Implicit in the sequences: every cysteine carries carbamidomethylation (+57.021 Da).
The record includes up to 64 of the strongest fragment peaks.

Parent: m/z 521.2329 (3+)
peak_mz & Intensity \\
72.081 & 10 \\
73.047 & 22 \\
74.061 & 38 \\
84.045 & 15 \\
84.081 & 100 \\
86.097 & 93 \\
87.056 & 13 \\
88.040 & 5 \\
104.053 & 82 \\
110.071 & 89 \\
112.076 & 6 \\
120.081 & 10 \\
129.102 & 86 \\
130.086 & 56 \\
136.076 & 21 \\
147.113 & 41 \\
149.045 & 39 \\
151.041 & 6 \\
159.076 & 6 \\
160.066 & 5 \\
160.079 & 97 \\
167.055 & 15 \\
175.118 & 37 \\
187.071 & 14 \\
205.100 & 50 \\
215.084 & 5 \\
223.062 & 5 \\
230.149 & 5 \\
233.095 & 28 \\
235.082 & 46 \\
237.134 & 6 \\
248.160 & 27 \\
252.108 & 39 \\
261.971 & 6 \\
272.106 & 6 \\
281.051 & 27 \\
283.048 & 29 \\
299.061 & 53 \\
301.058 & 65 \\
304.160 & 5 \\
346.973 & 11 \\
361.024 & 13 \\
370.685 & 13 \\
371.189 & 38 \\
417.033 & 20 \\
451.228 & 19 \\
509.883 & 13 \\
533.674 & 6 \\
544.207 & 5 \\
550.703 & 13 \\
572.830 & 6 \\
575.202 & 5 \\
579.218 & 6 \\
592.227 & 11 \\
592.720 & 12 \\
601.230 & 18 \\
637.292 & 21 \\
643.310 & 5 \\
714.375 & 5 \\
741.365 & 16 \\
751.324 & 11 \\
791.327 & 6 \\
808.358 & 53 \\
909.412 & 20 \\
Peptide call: NHYCCLHDTITK (99%)
Mods: only the fixed ones; Formula: C65H100N20O21S2; Precursor error: -2.9 ppm; Intensity explained: 44%; Backbone bonds with an ion: 7 of 11; Source protein: Proteasome activator PA28 C-terminal domain-containing protein (TRIADDRAFT_22387, B3RQI2); Residues: 118-129; Measured neutral mass: 1560.677 Da; Residues whose order the peaks leave open: N1-H2, Y3-C4, C5-L6, H7-D8
Annotation: 84.081 = immonium K-NH3, 86.097 = immonium L/I, 110.071 = immonium H, 129.102 = y1-H2O, 130.086 = y1-NH3, 235.082 = b2-NH3, 147.113 = y1, 252.108 = b2, 74.061 = y1++, 248.160 = y2, 136.076 = immonium Y, 601.230 = b9++, 87.056 = a1, 550.703 = b8++, 592.720 = b9-NH3++, 592.227 = b9-H2O++, 714.375 = y6, 230.149 = y2-H2O, 575.202 = b4, 88.040 = immonium D

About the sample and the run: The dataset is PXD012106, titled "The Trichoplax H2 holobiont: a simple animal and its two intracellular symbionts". The specimen is from Trichoplax sp. H2. Digested with trypsin. Tandem mass spectra were obtained on Q Exactive by means of HCD fragmentation.